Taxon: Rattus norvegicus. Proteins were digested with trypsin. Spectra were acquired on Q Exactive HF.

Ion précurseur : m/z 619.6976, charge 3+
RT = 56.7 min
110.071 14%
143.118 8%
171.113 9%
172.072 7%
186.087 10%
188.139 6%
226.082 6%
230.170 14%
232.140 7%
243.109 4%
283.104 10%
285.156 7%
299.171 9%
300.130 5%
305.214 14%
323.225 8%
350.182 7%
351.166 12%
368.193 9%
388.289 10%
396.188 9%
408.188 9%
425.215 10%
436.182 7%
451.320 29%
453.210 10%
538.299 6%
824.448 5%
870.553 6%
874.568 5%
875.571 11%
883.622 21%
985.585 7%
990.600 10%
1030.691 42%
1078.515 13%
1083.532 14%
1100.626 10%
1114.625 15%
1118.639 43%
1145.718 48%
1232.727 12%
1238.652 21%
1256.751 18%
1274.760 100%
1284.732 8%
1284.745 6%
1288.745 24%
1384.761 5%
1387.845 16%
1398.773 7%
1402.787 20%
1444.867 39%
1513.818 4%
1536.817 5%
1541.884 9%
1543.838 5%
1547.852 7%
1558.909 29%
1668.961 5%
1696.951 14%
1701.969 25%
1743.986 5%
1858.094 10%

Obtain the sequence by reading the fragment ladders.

A neutral mass of 1856.071 Da follows from the precursor at m/z 619.6976 with charge 3+.

We read the y series from the C-terminus, starting from water plus a proton (19.018):
y1 451.320: +432.302 = K(+304.21)
y2 883.622: +432.302 = K(+304.21)
y3 1030.691: +147.069 = F
y4 1145.718: +115.027 = D
y5 1274.760: +129.042 = E
y6 1387.845: +113.085 = L/I
y7 1444.867: +57.022 = G
y8 1558.909: +114.042 = N
y10 1743.986: +185.077 = a gap, perhaps A + N, or G + Q
Delta mass, final y ion to intact peptide (MH+): 113.09 = L/I

b ions, from the N-terminus, starting at a proton (1.007):
b2 171.113: +170.106 = a gap, perhaps A + V, or G + L/I
b3 299.171: +128.058 = Q

Across the two ladders, b 171.113 to the complement of y 1743.986: 57.01 = G

Matched to LGQNGIEDFK[TMTpro]K[TMTpro], 1856.065 Da calc. The ladders do not distinguish L from I.

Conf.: 99%
Marked peaks: 143.118 [a2+], 171.113 [b2+], 172.072 [internal-NG], 186.087 [internal-GQ], 243.109 [internal-QN], 285.156 [internal-NGI], 299.171 [b3+], 300.130 [internal-GQN], 305.214 [whole tag], 396.188 [b4-NH3+], 451.320 [y1+], 453.210 [b5-NH3+], 824.448 [internal-EDFK[TMTpro]], 883.622 [y2+], 1030.691 [y3+], 1145.718 [y4+], 1256.751 [y5-H2O+], 1274.760 [y5+], 1387.845 [y6+], 1444.867 [y7+], 1541.884 [y8-NH3+], 1558.909 [y8+], 1668.961 [y9-H2O+], 1743.986 [y10+]